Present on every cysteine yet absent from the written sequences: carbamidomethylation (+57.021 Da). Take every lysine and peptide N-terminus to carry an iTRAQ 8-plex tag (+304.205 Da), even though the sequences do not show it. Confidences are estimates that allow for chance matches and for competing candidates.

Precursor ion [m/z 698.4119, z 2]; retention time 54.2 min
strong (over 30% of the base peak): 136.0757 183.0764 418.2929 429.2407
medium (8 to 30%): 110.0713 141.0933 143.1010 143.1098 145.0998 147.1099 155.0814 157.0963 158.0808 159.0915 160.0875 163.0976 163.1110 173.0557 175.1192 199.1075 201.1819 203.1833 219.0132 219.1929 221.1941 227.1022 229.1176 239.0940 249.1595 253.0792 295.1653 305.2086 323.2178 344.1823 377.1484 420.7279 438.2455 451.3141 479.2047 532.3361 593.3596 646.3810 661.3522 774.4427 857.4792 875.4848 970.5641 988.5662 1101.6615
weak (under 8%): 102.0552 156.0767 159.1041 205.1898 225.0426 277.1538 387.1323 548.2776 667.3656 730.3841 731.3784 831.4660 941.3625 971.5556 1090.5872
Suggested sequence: LNNQTILYL - 0.99
Modified residues: only the fixed ones | Calculated mass: 1394.8076 Da | Precursor error: +1.2 ppm | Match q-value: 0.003 | Source protein: Ras-related GTP-binding protein C (C7M84_005739, A0A3R7P569) | Location: 307-315 | Protein's organism: Penaeus vannamei | Termini: one end was not made by the enzyme | Residues whose order the peaks leave open: Y8-L9
Ion assignments:
| m/z | ion |
|---|---|
| 136.0757 | imm Y |
| 277.1538 | y2-H2O |
| 295.1653 | y2 |
| 418.2929 | b1 |
| 532.3361 | b2 |
| 646.3810 | b3 |
| 774.4427 | b4 |
| 857.4792 | b5-H2O |
| 875.4848 | b5 |
| 970.5641 | b6-H2O |
| 971.5556 | b6-NH3 |
| 988.5662 | b6 |
| 1101.6615 | b7 |

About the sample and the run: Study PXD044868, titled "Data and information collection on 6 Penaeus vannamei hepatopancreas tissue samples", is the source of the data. The sample comes from Penaeus vannamei. Conditions of this sample: material: hepatopancreas; treatment: white spot syndrome virus infection; time: 12 h post infection. Digestion was done with trypsin. Data acquired on Q Exactive HF.